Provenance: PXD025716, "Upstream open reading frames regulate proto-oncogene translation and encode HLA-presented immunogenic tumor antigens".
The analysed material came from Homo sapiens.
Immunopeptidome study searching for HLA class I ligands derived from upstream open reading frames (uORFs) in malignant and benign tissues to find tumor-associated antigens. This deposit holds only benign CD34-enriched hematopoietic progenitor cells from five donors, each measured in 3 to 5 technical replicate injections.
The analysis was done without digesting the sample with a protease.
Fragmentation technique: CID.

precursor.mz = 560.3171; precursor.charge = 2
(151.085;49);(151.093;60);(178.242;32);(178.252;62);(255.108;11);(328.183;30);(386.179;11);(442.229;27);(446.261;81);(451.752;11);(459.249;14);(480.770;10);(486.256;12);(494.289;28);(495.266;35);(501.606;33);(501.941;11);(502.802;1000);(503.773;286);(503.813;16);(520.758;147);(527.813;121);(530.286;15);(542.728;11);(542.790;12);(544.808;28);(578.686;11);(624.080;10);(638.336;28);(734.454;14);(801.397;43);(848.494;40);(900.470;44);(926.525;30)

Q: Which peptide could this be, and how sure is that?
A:
* DRNIRYVAL, probability 99%

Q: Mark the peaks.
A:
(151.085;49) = ?;(151.093;60) = ?;(178.242;32) = ?;(178.252;62) = ?;(255.108;11) = b2-NH3;(328.183;30) = b5^2;(386.179;11) = b3;(442.229;27) = ?;(446.261;81) = ?;(451.752;11) = ?;(459.249;14) = b7^2;(480.770;10) = ?;(486.256;12) = b8-NH3^2;(494.289;28) = y8-NH3^2;(495.266;35) = ?;(501.606;33) = ?;(501.941;11) = ?;(502.802;1000) = y8^2;(503.773;286) = ?;(503.813;16) = ?;(520.758;147) = ?;(527.813;121) = ?;(530.286;15) = ?;(542.728;11) = ?;(542.790;12) = ?;(544.808;28) = ?;(578.686;11) = ?;(624.080;10) = ?;(638.336;28) = b5-NH3;(734.454;14) = y6;(801.397;43) = b6-NH3;(848.494;40) = y7;(900.470;44) = b7-NH3;(926.525;30) = ?